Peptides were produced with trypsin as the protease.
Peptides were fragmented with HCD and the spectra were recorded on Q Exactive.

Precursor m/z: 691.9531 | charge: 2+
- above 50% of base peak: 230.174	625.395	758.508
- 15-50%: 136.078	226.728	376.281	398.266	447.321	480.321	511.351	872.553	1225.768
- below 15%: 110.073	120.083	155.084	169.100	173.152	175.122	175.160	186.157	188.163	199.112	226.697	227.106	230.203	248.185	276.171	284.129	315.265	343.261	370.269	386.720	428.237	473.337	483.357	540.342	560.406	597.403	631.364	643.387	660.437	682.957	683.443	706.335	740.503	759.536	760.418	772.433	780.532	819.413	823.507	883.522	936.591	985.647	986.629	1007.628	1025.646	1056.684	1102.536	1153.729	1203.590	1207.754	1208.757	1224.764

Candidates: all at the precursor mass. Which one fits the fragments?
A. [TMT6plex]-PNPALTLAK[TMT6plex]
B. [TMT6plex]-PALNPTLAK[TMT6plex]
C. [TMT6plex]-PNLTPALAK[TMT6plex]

Option B: [TMT6plex]-PALNPTLAK[TMT6plex].

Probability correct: 0.99
Ions assigned:
230.174  tag ion
758.508  y5
625.395  b4
398.266  b2
511.351  b3
376.281  y1
872.553  y6
447.321  y2
683.443  prec-NH3 2+
560.406  y3
370.269  a2
483.357  a3
985.647  y7
597.403  a4
936.591  b7
823.507  b6
1007.628  b8
740.503  y5-H2O
1056.684  y8
199.112  int PT